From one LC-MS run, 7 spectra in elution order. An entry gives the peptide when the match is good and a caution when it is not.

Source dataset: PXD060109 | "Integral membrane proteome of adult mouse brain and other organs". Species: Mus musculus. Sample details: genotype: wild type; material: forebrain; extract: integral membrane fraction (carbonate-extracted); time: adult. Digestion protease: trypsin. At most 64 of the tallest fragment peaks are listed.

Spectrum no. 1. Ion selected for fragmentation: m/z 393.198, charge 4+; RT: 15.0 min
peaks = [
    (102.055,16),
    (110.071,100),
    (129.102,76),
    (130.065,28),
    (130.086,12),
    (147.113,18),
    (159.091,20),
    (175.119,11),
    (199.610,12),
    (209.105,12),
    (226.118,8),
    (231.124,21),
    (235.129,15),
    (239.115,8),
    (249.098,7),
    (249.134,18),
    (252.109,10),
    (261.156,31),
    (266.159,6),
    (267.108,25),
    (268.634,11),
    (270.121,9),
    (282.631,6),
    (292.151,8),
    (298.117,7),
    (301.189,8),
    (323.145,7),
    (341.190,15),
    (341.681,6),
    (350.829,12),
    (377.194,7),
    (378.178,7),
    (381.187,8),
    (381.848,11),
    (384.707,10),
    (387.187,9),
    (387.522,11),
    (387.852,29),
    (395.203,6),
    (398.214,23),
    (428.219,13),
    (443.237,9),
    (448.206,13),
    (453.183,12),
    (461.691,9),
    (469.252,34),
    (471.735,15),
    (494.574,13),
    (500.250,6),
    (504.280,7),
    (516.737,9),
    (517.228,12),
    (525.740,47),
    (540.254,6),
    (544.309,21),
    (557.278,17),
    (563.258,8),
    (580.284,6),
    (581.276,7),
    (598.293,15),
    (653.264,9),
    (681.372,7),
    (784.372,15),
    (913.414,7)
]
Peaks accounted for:
147.113 y1 +K
301.189 y3 +GP
544.309 y6 +GSV
681.372 y7 +H
341.190 y7^2
384.707 y8^2 +S
428.219 y9^2 +S
471.735 y10^2 +S
500.250 y16^3
443.237 b5
557.278 b6 +N
129.102 y1-H2O
130.086 y1-NH3
540.254 b6-NH3
784.372 b9-H2O
381.187 int(HGSV)
110.071 imm H
Interpretation: ASR[Methyl]GGNASSSHGSVGPK
P(correct): 85%
Could also be: none found
Molecular formula: C62H104N24O24
Theoretical neutral mass: 1568.7655 Da
Explained intensity: 36%
Bond coverage: 10 of 16
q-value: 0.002
Observed mass: 1568.763 Da

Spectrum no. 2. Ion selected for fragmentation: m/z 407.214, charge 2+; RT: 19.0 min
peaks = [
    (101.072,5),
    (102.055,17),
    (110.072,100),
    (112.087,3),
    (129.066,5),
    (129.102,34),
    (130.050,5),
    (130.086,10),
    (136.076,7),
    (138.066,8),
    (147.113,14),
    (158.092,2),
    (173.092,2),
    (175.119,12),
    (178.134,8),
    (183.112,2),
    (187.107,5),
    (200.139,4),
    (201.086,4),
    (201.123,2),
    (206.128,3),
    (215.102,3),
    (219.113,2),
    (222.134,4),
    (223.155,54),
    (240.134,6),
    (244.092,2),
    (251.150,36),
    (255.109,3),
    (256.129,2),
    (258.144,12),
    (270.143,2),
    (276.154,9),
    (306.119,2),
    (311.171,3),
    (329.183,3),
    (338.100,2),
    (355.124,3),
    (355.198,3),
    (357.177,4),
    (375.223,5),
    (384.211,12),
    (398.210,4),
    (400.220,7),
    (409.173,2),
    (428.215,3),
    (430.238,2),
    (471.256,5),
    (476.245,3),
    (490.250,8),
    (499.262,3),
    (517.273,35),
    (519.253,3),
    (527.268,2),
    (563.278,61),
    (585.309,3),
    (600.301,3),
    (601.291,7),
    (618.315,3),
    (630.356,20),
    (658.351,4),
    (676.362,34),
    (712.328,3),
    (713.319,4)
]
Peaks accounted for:
175.119 y1 +R
476.245 y4 +S[Formyl]VS
563.278 y5 +S
676.362 y6 +L
251.150 b2 +HL
158.092 y1-NH3
658.351 y6-H2O
223.155 a2
398.210 precursor-H2O^2
183.112 int(LS-H2O)
187.107 int(VS)
201.123 int(LS)
215.102 int(S[Formyl]V)
110.072 imm H
112.087 imm R-NH3
Interpretation: HLSS[Formyl]VSR
P(correct): 45%
Could also be: HLSSVS[Formyl]R (confidence 35%); HLS[Formyl]SVSR (confidence 5%)
Localization is not certain.
Observed mass: 812.413 Da

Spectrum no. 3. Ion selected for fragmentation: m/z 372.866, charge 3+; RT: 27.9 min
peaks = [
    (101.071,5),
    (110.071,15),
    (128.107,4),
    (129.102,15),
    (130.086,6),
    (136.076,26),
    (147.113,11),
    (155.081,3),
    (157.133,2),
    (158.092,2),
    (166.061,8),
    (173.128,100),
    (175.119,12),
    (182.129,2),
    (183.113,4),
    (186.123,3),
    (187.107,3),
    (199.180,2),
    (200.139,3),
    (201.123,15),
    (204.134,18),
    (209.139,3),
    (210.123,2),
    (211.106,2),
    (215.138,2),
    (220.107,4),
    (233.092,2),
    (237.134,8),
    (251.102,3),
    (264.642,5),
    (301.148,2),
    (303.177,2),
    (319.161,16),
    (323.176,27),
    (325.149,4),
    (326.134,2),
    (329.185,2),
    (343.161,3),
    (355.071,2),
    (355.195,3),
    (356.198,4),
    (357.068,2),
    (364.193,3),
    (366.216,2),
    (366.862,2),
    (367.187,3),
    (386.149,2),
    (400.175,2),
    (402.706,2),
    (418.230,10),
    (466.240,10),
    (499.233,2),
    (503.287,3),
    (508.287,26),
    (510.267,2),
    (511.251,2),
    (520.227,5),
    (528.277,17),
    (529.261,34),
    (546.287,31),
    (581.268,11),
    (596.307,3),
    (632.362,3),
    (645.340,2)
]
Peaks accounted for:
147.113 y1 +K
596.307 y5
367.187 y6^2 +H
402.706 y7^2 +A
129.102 y1-H2O
130.086 y1-NH3
366.216 b4-H2O
101.071 a1
366.862 precursor-H2O^3
110.071 imm H
Interpretation: QALAHGLKC[Trioxidation]K
P(correct): 35%
Could also be: none found
Observed mass: 1115.576 Da

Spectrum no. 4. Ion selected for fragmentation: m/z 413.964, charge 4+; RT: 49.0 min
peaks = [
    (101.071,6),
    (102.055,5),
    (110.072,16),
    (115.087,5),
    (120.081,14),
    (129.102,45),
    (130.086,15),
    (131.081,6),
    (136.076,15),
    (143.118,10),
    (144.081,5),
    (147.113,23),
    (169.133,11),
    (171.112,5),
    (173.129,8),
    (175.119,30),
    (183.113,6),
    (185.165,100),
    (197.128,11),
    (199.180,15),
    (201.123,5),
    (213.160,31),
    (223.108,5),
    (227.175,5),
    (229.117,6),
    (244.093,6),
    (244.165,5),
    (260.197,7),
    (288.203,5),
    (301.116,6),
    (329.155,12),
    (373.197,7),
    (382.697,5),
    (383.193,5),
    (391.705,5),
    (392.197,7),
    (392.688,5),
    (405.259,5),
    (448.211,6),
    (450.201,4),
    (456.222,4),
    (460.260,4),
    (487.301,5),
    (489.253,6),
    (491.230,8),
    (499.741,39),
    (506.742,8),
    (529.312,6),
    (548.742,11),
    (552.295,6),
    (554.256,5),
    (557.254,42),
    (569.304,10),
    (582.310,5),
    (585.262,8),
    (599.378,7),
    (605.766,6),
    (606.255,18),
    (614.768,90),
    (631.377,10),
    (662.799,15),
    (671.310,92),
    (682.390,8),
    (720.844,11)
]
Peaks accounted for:
175.119 y1 +R
460.260 y3 +RE
392.197 y5^2 +H[Carbamidomethyl]E
499.741 y7^2 +TN
557.254 y8^2 +D
614.768 y9^2 +D
671.310 y10^2 +L
720.844 y11^2 +V
213.160 b2 +VL
383.193 y5-H2O^2
491.230 y7-NH3^2
548.742 y8-NH3^2
605.766 y9-H2O^2
606.255 y9-NH3^2
662.799 y10-NH3^2
185.165 a2
201.123 int(LD-CO)
229.117 int(LD)
102.055 imm E
110.072 imm H
Interpretation: VLVLDDTNH[Carbamidomethyl]ERER
P(correct): 50%
Could also be: VLVLDDTNHE[Carbamidomethyl]RER (confidence 15%); VLVLDDTNHERE[Carbamidomethyl]R (confidence 5%)
Localization is not certain.
Observed mass: 1651.827 Da

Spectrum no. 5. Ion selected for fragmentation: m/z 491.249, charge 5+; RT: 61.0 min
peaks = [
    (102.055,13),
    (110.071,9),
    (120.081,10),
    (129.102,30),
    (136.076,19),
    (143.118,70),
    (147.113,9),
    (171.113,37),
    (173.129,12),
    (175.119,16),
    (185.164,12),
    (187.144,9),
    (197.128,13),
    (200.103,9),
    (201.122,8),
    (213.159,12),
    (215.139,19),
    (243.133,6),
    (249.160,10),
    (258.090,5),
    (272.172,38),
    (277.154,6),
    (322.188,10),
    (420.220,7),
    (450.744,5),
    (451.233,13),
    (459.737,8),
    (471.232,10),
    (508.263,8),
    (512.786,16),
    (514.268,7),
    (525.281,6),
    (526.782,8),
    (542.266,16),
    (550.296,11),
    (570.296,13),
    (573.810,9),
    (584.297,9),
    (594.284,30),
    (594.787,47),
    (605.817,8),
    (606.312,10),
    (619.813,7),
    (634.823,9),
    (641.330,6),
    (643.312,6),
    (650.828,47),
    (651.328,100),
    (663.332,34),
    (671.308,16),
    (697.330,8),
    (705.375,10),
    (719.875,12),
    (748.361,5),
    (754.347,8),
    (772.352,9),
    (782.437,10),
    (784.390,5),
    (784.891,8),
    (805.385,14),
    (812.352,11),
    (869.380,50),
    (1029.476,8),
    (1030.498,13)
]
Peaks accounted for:
175.119 y1 +R
514.268 y4 +THT
643.312 y5 +T[Formyl]
420.220 y7^2 +PV
526.782 y9^2 +GR
584.297 y10^2 +D
619.813 y11^2 +A
663.332 y12^2 +S
719.875 y13^2 +L
784.390 y14^2 +E
471.232 b4
542.266 b5 +A
671.308 b6 +E
772.352 b7 +T
754.347 b7-H2O
102.055 imm E
110.071 imm H
784.891 y14^2 M+1
Interpretation: RQEGAETLELSADGRPVT[Formyl]THTR
P(correct): 60%
Could also be: RQEGAETLELS[Formyl]ADGRPVTTHTR (confidence 10%); RQEGAETLELSADGRPVTT[Formyl]HTR (confidence 5%); RQEGAETLELSADGRPVTTHT[Formyl]R (confidence 5%)
Localization is not certain.
Observed mass: 2451.209 Da

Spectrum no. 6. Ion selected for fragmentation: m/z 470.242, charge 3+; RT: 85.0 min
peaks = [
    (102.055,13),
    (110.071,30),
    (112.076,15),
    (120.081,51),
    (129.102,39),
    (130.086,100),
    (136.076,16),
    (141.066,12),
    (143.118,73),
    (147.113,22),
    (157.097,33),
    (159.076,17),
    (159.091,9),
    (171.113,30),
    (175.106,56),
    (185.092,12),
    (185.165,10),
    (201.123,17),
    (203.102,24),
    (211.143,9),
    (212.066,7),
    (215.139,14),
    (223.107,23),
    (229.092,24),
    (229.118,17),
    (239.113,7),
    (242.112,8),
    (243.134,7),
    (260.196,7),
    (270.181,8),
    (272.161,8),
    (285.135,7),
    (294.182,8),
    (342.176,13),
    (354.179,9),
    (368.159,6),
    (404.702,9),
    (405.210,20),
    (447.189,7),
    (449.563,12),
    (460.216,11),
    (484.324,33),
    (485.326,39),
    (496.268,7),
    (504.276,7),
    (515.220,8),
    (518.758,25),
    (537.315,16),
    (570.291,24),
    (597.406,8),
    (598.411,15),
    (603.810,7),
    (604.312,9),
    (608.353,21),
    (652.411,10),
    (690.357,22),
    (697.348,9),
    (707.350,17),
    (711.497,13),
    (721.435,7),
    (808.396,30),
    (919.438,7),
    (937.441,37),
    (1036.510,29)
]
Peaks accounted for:
147.113 y1 +K
294.182 y2 +F
570.291 y4 +FT[Formyl]
707.350 y5 +H
354.179 y5^2
808.396 y6 +T
404.702 y6^2
937.441 y7 +E
1036.510 y8 +V
518.758 y8^2
603.810 y10^2 +GI
203.102 b2 +TT
129.102 y1-H2O
130.086 y1-NH3
405.210 y3-H2O
919.438 y7-H2O
460.216 y7-H2O^2
185.092 b2-H2O
242.112 b3-H2O
175.106 a2
141.066 int(TG-H2O)
143.118 int(GI-CO)
159.076 int(TG)
171.113 int(GI)
201.123 int(VE-CO)
229.118 int(VE)
239.113 int(TH)
270.181 int(GIV)
272.161 int(TGI)
285.135 int(HF)
515.220 int(ETHF)
102.055 imm E
110.071 imm H
120.081 imm F
604.312 y10^2 M+1
Interpretation: TTGIVETHFT[Formyl]FK
P(correct): 90%
Could also be: none found
Molecular formula: C65H97N15O20
Theoretical neutral mass: 1407.7034 Da
Explained intensity: 66%
Bond coverage: 8 of 11
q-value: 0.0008
Observed mass: 1407.704 Da

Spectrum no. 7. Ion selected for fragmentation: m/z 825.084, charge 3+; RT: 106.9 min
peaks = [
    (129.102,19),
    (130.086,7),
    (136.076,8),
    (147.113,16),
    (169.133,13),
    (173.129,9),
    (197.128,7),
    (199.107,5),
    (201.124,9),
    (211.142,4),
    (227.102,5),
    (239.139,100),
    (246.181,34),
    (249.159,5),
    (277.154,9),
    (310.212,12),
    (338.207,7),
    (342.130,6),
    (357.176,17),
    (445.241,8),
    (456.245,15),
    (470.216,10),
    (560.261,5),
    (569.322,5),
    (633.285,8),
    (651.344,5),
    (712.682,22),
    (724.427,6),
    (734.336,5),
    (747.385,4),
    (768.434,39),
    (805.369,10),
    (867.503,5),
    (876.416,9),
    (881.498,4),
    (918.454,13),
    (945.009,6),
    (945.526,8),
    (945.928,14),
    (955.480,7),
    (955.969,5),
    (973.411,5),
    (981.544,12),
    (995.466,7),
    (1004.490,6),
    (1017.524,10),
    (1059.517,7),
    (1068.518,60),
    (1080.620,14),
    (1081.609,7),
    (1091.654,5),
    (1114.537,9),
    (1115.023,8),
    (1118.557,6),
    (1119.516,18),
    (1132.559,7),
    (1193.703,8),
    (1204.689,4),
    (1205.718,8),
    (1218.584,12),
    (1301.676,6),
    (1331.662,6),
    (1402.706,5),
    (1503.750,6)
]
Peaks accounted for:
147.113 y1 +K
246.181 y2 +V
747.385 y6
1004.490 y8 +QE
1119.516 y9 +D
560.261 y9^2
1218.584 y10 +V
1331.662 y11 +L
1402.706 y12 +A
1503.750 y13 +T
955.480 y16^2 +DKY
1068.518 y18^2 +PE
712.682 y18^3
239.139 b2 +[Formyl]-IP
338.207 b3 +V
1114.537 b19^2
129.102 y1-H2O
130.086 y1-NH3
1059.517 y18-H2O^2
211.142 a2
310.212 a3
169.133 int(PV-CO)
197.128 int(PV)
199.107 int(PE-CO)
227.102 int(PE)
342.130 int(PED)
456.245 int(LVDQ)
633.285 int(PEDKY)
734.336 int(PEDKYT)
136.076 imm Y
Interpretation: [Formyl]-IPVPEDKYTALVDQEEKEDVK
P(correct): 85%
Could also be: none found
Molecular formula: C109H173N25O40
Theoretical neutral mass: 2472.2272 Da
Explained intensity: 59%
Bond coverage: 12 of 20
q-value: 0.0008
Observed mass: 2472.230 Da